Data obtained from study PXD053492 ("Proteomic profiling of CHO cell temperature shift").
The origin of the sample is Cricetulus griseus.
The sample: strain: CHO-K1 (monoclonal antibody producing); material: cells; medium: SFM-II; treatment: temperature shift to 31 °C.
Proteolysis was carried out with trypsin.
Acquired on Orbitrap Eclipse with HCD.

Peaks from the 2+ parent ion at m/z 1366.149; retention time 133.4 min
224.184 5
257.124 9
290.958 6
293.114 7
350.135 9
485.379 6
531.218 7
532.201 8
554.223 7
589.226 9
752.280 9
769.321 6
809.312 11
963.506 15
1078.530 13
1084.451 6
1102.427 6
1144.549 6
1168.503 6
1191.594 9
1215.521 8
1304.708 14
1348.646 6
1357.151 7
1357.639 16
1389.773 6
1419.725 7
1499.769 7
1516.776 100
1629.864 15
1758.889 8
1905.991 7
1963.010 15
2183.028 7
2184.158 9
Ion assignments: 963.506 -> y8, 1078.530 -> y9, 1191.594 -> y10, 1304.708 -> y11, 1419.725 -> y12, 1516.776 -> y13, 1629.864 -> y14, 1758.889 -> y15, 1905.991 -> y16, 1963.010 -> y17, 257.124 -> b2, 769.321 -> b6, 1102.427 -> b9, 1215.521 -> b10, 1499.769 -> y13-17, 531.218 -> b4-18, 532.201 -> b4-17, 589.226 -> b5-17, 752.280 -> b6-17, 809.312 -> b7-17, 1084.451 -> b9-18, 1357.151 -> p-18^2, 1357.639 -> p-17^2, 293.114 -> internal YE, 350.135 -> internal YEG
Plausible peptides:
  QQYEGYGFEIPDILDANNLQTFR: firm
Molecular formula: C123H179N31O40 | Monoisotopic mass: 2730.2926 Da | Matched intensity: 84% | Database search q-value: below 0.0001 | Protein match: Translation machinery-associated protein 16 (Tma16, A0A061IN09) | Position in protein: 160-182 | Organism: Cricetulus griseus | Precursor neutral mass: 2730.283 Da